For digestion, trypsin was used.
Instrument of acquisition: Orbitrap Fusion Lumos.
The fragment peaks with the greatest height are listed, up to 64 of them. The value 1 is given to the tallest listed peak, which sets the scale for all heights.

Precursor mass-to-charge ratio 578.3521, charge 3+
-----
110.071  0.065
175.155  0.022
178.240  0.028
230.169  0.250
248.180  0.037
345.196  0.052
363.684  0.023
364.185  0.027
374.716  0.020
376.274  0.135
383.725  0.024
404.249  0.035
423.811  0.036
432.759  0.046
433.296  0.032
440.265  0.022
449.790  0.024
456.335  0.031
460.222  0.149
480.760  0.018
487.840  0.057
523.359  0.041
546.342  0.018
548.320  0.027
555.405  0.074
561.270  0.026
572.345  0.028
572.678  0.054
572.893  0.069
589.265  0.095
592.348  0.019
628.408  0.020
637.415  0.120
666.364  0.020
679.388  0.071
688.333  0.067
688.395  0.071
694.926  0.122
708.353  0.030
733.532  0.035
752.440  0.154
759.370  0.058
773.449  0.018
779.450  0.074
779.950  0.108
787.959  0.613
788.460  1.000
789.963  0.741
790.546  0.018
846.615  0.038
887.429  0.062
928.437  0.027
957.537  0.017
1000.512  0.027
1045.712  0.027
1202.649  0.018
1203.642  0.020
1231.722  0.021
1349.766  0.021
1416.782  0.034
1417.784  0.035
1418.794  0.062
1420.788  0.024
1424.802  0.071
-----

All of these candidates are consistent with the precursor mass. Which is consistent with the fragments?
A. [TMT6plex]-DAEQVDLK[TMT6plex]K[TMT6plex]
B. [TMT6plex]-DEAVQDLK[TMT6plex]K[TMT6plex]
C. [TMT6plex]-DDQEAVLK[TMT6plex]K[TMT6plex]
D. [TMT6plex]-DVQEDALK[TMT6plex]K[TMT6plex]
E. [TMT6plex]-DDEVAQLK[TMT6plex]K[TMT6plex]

Answer: E

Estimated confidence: 99%
Identified fragments:
m/z 230.169: cleaved tag
m/z 345.196: b1
m/z 376.274: y1
m/z 423.811: y3²⁺
m/z 460.222: b2
m/z 487.840: y4²⁺
m/z 523.359: y5²⁺
m/z 561.270: a3
m/z 572.345: prec-H2O³⁺
m/z 572.678: prec-NH3³⁺
m/z 572.893: y6²⁺
m/z 589.265: b3
m/z 628.408: y7-H2O²⁺
m/z 637.415: y7²⁺
m/z 679.388: b8²⁺
m/z 688.333: b4
m/z 694.926: y8²⁺
m/z 733.532: y2
m/z 759.370: b5
m/z 846.615: y3
m/z 887.429: b6
m/z 1000.512: b7
m/z 1045.712: y5